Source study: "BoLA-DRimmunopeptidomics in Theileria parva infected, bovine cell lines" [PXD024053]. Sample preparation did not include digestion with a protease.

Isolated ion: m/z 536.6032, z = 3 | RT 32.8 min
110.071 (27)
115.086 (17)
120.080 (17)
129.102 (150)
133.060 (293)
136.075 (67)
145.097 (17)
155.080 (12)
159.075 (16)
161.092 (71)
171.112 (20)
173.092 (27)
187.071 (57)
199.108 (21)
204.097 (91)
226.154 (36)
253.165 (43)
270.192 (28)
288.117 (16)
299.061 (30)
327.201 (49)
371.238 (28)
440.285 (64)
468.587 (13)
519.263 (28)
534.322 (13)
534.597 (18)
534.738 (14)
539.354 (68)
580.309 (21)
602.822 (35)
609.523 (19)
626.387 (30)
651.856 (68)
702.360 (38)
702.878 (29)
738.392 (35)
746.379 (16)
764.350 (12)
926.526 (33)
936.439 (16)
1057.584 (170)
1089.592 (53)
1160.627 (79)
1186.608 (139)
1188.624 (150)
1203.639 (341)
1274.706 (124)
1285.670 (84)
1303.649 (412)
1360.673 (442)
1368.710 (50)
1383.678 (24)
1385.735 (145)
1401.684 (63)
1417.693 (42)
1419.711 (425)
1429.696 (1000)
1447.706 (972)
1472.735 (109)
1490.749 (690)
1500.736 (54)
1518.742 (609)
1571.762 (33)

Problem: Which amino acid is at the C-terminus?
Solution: A = alanine.

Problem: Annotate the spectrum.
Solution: y2+ +AA 161.092; b2+ +LR 270.192; b9+ 1057.584; b10+ +M 1188.624; b11+ +D 1303.649; b12+ +G 1360.673; b13+ +S 1447.706; b14+ +A 1518.742; b2-NH3+ 253.165; b13-H2O+ 1429.696; b14-H2O+ 1500.736; a10+ 1160.627; a13+ 1419.711; a14+ 1490.749; int PG 155.080; int SA 159.075; int GI 171.112; imm Y 136.075

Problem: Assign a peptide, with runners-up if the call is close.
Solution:
- LRPGIYRSNMDGSAA: near certain, 98%
Looks chimeric with: TPKIVSGKDYNVTAN [z=3] - y1+ 133.060; b2+ 199.108; y2+ 204.097; b3+ 327.201; b4+ 440.285; b5+ 539.354; b6+ 626.387; b9+ 926.526; b10+ 1089.592; b11+ 1203.639